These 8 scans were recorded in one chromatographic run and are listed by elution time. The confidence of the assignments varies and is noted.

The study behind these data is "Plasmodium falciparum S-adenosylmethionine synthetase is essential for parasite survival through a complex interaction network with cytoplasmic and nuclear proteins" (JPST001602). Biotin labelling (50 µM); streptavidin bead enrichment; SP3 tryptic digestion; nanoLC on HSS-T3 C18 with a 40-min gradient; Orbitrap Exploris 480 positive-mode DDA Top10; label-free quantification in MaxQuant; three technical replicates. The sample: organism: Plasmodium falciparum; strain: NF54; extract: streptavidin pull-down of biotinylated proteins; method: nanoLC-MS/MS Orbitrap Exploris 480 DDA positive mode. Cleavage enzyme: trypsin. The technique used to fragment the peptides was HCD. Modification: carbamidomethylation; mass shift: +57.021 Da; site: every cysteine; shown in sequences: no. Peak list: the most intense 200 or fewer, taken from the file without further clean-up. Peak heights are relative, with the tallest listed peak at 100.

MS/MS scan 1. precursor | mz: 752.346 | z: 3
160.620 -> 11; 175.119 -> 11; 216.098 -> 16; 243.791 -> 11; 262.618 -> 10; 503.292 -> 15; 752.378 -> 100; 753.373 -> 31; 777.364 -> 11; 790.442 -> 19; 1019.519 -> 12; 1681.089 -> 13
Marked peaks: 175.12 y(1) +R | 503.29 y(4) +QSI | 790.44 y(7) +SSI | 1019.52 y(9) +ND | 216.10 b(2) +TN
Peptide: TNENENYKENNDSSIQSIR
Confidence: 0.90

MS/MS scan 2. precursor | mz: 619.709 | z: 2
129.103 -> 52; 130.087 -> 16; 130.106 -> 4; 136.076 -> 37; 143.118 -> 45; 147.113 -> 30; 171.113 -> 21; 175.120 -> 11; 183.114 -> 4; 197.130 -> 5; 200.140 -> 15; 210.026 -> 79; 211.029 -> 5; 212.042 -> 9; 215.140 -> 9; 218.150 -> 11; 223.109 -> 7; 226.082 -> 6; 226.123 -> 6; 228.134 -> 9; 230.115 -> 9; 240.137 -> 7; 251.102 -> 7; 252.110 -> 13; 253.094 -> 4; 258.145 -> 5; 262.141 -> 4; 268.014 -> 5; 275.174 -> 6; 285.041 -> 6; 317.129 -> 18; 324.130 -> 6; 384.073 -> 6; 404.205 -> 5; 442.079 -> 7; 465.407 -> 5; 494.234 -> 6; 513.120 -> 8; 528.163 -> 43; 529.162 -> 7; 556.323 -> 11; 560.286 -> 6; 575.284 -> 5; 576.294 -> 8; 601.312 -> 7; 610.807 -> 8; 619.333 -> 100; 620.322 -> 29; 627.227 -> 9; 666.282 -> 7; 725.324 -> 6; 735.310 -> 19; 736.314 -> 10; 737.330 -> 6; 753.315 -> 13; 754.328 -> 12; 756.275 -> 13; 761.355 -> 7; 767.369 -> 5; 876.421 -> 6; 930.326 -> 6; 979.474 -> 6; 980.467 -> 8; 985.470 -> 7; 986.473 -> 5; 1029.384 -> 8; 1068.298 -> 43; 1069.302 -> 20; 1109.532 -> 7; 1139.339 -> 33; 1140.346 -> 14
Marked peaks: nothing assigned
Peptide: unassigned

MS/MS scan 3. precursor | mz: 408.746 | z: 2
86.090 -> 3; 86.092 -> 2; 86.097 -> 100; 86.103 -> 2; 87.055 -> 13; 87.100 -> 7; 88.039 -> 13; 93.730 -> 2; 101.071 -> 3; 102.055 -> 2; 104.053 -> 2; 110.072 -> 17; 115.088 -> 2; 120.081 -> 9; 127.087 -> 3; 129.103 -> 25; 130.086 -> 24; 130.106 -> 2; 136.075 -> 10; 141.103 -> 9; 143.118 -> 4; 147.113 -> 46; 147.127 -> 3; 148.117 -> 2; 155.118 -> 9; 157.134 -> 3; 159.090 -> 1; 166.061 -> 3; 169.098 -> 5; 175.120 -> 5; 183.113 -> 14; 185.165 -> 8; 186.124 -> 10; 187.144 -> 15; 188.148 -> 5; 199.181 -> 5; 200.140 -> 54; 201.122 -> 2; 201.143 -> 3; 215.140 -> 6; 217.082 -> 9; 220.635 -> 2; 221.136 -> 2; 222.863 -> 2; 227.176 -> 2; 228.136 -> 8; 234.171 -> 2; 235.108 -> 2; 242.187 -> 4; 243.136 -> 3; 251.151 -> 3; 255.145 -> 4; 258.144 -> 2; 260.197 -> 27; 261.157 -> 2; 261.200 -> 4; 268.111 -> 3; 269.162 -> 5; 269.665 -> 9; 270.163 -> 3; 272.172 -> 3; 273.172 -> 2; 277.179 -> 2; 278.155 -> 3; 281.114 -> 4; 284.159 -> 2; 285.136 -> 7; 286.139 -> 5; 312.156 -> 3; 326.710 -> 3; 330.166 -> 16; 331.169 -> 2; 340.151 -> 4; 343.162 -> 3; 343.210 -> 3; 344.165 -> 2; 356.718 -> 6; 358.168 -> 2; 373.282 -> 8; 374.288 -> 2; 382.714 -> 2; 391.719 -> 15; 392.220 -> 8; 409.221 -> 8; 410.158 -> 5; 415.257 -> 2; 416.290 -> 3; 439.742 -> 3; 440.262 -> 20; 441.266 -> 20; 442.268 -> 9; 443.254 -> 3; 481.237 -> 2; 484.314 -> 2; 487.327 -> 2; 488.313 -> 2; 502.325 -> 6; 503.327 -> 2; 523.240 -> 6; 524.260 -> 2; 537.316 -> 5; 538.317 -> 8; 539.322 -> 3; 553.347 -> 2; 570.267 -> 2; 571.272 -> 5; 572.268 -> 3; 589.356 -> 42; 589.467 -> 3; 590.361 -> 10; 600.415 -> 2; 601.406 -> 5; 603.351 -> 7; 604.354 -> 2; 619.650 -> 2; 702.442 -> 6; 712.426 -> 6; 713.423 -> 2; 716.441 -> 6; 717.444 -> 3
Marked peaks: 147.11 y(1) +K | 260.20 y(2) +L | 373.28 y(3) +L | 502.33 y(4) +E | 589.36 y(5) +S | 702.44 y(6) +L | 228.14 b(2) +NL | 129.10 y(1)-H2O | 130.09 y(1)-NH3 | 242.19 y(2)-H2O | 484.31 y(4)-H2O | 343.21 y(6)-NH3²⁺ | 87.06 a(1) | 200.14 a(2) | 183.11 internal LS-H2O | 199.18 internal LL-CO | 201.12 internal LS | 215.14 internal EL-CO | 217.08 internal SE | 227.18 internal LL | 243.14 internal EL | 312.16 internal LSE-H2O | 330.17 internal LSE | 443.25 internal LSEL | 86.10 L/I immonium | 102.06 E immonium | 87.10 L/I immonium 13C | 130.11 y(1)-H2O 13C | 148.12 y(1) 13C | 201.14 a(2) 13C | 261.20 y(2) 13C | 331.17 internal LSE 13C | 374.29 y(3) 13C | 503.33 y(4) 13C | 590.36 y(5) 13C
Peptide: NLSELLK
Confidence: 0.90

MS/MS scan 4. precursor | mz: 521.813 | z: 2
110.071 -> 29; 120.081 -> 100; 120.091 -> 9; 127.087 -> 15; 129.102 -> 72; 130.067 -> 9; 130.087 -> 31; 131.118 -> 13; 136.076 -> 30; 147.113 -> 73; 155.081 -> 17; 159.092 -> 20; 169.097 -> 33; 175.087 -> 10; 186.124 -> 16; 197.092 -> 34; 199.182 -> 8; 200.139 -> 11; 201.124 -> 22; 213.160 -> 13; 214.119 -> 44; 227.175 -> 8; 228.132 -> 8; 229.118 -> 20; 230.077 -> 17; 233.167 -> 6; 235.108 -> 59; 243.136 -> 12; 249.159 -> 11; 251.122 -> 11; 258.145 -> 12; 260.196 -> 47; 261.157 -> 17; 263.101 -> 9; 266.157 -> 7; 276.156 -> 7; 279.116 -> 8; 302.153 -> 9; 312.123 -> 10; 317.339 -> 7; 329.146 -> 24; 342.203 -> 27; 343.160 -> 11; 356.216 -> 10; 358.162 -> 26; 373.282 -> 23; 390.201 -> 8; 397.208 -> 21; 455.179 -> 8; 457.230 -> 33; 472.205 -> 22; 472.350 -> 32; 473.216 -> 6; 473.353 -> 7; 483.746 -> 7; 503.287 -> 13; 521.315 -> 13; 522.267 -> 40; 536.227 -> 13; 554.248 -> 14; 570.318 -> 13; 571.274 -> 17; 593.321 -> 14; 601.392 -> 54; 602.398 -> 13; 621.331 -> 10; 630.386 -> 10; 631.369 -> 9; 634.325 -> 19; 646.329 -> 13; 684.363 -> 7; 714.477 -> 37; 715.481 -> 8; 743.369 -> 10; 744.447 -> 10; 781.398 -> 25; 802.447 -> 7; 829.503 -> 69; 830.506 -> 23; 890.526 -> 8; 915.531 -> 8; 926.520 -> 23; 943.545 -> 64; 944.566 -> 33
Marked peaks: 147.11 y(1) +K | 260.20 y(2) +I | 472.35 y(4) +IV | 472.21 b(4) | 571.27 b(5) +V | 684.36 b(6) +I | 129.10 y(1)-H2O | 130.09 y(1)-NH3 | 455.18 b(4)-NH3 | 554.25 b(5)-NH3 | 473.35 y(4) 13C
Peptide: NEDLVIVIK
Confidence: 0.70

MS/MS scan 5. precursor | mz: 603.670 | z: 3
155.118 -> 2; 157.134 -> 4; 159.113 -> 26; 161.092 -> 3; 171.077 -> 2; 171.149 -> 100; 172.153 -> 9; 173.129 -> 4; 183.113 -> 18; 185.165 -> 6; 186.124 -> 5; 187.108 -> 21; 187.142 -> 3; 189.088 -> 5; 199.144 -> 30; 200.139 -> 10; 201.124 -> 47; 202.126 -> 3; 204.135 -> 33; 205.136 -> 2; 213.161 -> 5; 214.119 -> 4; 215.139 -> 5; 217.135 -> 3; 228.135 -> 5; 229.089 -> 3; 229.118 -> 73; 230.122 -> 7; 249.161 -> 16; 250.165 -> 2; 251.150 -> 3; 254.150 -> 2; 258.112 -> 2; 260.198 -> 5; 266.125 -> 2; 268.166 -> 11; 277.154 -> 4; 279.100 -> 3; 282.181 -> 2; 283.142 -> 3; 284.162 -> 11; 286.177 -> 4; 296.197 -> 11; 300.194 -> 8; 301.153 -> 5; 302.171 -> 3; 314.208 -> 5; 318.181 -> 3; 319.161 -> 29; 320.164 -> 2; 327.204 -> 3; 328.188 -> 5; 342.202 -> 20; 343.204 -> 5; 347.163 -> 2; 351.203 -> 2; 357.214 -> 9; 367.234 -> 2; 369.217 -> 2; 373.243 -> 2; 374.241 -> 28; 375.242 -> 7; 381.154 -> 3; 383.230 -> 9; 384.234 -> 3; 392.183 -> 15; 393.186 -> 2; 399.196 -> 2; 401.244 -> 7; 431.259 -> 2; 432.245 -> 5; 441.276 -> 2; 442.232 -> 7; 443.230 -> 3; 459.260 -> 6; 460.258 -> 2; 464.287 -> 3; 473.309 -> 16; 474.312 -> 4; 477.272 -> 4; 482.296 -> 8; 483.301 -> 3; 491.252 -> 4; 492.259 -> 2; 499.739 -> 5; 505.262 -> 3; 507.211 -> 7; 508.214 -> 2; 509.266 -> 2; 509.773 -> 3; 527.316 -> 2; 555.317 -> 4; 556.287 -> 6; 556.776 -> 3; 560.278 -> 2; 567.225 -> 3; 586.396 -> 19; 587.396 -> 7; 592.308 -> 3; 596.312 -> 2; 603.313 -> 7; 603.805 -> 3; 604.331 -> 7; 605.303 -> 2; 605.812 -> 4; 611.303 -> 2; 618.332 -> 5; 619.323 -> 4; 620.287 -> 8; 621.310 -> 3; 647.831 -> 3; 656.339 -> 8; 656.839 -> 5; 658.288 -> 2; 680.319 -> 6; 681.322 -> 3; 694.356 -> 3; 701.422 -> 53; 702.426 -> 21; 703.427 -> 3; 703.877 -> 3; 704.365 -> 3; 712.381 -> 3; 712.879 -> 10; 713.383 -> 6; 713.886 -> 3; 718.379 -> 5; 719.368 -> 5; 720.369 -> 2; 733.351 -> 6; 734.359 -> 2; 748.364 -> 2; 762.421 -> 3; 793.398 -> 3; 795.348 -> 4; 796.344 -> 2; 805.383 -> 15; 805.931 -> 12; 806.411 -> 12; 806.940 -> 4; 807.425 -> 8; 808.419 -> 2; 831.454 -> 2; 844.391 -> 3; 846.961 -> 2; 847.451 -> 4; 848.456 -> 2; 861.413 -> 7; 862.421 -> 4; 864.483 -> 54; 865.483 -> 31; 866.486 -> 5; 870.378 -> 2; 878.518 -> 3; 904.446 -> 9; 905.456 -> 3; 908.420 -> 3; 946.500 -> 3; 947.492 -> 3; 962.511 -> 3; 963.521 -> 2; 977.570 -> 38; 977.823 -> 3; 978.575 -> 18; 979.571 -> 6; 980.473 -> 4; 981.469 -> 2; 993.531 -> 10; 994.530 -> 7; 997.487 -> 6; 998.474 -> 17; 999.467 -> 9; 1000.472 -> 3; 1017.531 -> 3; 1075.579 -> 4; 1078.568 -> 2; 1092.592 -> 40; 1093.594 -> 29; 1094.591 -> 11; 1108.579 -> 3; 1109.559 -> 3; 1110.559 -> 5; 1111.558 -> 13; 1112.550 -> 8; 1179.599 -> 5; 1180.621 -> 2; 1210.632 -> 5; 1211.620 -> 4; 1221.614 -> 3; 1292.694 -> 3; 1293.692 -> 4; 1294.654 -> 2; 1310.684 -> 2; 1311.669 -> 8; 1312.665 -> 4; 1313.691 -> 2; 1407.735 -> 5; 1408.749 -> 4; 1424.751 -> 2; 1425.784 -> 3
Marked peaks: nothing assigned
Peptide: no peptide assigned

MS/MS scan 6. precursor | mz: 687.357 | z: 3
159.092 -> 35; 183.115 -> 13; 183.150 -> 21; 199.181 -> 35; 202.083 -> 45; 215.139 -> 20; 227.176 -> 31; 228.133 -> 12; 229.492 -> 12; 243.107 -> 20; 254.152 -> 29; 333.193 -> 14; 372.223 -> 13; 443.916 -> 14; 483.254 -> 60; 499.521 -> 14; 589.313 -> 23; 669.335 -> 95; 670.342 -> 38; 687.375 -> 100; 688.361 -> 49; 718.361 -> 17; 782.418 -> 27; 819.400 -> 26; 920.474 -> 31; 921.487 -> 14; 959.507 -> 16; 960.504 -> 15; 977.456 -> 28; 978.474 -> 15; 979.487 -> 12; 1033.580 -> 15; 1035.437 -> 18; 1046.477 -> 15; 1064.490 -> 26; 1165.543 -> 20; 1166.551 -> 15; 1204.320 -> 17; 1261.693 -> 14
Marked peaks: nothing assigned
Peptide: unassigned

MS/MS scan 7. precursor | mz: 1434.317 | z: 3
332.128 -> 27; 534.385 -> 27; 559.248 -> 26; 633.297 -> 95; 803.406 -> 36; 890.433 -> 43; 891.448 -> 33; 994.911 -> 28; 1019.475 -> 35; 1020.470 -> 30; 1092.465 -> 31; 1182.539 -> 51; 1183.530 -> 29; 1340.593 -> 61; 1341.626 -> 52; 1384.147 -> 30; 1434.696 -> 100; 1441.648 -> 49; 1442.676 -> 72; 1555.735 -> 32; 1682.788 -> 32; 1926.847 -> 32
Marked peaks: nothing assigned
Peptide: no reliable match

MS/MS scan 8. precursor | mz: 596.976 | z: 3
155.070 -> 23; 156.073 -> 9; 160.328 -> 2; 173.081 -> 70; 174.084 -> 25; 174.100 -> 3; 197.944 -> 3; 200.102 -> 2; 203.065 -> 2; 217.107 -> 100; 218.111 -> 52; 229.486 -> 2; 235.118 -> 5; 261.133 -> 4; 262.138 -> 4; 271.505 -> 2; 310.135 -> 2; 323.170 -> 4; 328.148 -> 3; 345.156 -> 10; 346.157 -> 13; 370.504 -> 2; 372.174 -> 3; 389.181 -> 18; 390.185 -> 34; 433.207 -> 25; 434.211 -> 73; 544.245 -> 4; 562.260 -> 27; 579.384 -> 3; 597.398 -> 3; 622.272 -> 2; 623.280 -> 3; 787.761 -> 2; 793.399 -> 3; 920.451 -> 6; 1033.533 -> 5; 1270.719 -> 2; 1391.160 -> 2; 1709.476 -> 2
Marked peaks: nothing assigned
Peptide: unassigned